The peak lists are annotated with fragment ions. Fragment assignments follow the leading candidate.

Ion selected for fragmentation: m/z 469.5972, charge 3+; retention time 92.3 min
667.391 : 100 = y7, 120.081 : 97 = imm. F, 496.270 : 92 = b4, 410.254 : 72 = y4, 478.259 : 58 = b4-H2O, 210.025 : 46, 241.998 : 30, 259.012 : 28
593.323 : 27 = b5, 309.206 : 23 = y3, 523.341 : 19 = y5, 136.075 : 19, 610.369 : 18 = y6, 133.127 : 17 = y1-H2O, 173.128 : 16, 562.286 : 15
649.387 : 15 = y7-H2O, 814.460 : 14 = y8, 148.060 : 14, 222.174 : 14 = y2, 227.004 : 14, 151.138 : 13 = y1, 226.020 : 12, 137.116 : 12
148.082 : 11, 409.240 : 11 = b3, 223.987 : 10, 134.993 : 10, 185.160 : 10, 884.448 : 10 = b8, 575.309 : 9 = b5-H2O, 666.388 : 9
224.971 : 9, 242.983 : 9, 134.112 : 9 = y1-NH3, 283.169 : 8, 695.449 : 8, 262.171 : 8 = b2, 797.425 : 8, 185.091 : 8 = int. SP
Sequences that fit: {"K[Label:2H(4)]EFSPFGSITSAK[Label:2H(4)]": "99%"}
Chemical formula: C64H91[2H]8N15O20
Calculated monoisotopic mass: 1405.7693 Da
Explained intensity: 68%
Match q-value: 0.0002
Taxon: Homo sapiens
Observed mass: 1405.770 Da
Stretches of unproven order: K1-E2

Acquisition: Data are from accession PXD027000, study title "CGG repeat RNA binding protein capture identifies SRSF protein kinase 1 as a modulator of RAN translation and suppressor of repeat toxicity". Sampled organism(s): Homo sapiens. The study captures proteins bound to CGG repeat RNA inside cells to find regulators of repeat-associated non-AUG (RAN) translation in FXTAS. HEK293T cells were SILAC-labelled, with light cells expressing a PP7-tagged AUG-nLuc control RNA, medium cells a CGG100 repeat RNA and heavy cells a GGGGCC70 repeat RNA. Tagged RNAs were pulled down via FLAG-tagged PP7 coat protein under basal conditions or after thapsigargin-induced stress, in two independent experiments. Recorded for this sample: strain: HEK293T; material: cells; extract: FLAG pull-down of PP7-tagged RNA. The digesting enzyme was trypsin. These are HCD spectra acquired on Orbitrap Fusion.